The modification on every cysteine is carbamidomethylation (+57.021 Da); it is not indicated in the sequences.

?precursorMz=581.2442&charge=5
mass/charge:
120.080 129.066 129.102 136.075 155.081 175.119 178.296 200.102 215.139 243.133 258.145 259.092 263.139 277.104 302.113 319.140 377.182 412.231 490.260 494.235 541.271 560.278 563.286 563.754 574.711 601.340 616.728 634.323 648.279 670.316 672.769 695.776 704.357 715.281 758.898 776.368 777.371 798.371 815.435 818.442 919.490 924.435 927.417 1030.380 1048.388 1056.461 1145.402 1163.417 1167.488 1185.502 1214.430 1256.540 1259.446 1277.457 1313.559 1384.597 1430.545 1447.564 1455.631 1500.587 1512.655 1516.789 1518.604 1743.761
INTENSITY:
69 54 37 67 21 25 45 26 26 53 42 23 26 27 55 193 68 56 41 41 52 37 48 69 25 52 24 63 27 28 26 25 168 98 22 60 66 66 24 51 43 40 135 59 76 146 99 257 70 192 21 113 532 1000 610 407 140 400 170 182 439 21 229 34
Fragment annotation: 412.231 is y3+ +HQK | 541.271 is y4+ +E | 670.316 is y5+ +E | 798.371 is y6+ +Q | 927.417 is y7+ +E | 1056.461 is y8+ +E | 1185.502 is y9+ +E | 1256.540 is y10+ +A | 1313.559 is y11+ +G | 1384.597 is y12+ +A | 1455.631 is y13+ +A | 1512.655 is y14+ +G | 1048.388 is b10+ | 1163.417 is b11+ +D | 1277.457 is b12+ +N | 1447.564 is b14+ +LG | 1518.604 is b15+ +A | 129.102 is y1-H2O+ | 258.145 is y2-NH3+ | 1167.488 is y9-H2O+ | 648.279 is y11-H2O++ | 1030.380 is b10-H2O+ | 1145.402 is b11-H2O+ | 1259.446 is b12-H2O+ | 1430.545 is b14-NH3+ | 1500.587 is b15-H2O+ | 129.066 is int(GA) | 155.081 is int(GP) | 200.102 is int(GAA) | 259.092 is int(EE)
Sequence: EGPGPEDTVQDNLGAAGAEEEQEEHQK and a calcium ion in place of two protons (+37.947 Da), position not fixed by the fragments
Probability correct: 90%
Protein's organism: Homo sapiens
Measured neutral mass: 2901.185 Da

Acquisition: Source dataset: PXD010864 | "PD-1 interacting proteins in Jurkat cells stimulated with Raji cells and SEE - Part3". Sample organism: Homo sapiens. Sample conditions: strain: Jurkat T cells with Raji B cells; material: cell lysate; extract: Strep-Tactin affinity purification of PD-1 complexes. Digest: trypsin. The mass spectrometer was Orbitrap Fusion Lumos. Fragments with a clear isotope pattern were recalculated as singly charged ions.